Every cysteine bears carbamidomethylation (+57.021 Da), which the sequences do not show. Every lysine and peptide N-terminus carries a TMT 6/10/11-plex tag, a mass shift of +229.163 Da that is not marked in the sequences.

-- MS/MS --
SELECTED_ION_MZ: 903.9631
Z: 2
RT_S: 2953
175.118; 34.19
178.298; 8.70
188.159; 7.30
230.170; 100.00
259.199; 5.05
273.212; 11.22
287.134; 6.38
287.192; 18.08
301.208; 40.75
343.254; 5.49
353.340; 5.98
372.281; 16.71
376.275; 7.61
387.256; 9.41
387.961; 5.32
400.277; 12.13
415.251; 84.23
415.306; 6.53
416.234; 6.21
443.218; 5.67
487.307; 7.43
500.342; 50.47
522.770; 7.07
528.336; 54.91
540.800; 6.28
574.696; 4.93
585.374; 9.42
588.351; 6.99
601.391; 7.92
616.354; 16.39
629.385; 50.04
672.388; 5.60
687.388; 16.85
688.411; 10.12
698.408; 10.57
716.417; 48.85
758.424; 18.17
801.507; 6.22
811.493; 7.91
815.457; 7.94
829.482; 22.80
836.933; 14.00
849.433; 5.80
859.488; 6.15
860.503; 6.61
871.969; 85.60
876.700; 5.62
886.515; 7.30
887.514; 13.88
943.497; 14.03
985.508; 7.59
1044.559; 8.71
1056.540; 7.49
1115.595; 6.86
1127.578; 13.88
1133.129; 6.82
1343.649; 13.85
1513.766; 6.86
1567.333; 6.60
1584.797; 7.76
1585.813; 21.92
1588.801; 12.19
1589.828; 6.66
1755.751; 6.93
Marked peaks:
175.118: y1
230.170: cleaved tag
259.199: a1
287.134: y2-NH3
287.192: b1
372.281: a2
400.277: b2
487.307: b3
616.354: b4
687.388: b5
758.424: b6
815.457: b7
871.969: precursor-CH4SO++
943.497: b8
985.508: y9-CH4SO
1044.559: b9
1056.540: y10-CH4SO
1115.595: b10
1127.578: y11-CH4SO
1343.649: y13-CH4SO
Candidate peptides:
- GLSEAAGQTAQM(ox)LER, probability 0.99
Monoisotopic mass: 1805.9145 Da
Bond coverage: 11 of 14
Measured neutral mass: 1805.912 Da
Order not fixed by the main ion series: Q11-E14

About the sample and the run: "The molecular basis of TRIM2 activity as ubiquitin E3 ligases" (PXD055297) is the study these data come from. Species in the dataset: Homo sapiens and Mus musculus. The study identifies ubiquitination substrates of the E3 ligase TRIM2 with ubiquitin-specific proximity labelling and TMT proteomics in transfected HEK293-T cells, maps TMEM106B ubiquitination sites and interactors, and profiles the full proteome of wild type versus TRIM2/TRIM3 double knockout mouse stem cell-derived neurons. Sample conditions: method: TMT isobaric labelling, high pH reversed-phase fractionation, nanoLC-MS/MS DDA; fraction: fraction 10. Protease used: trypsin. Fragmentation was done with HCD.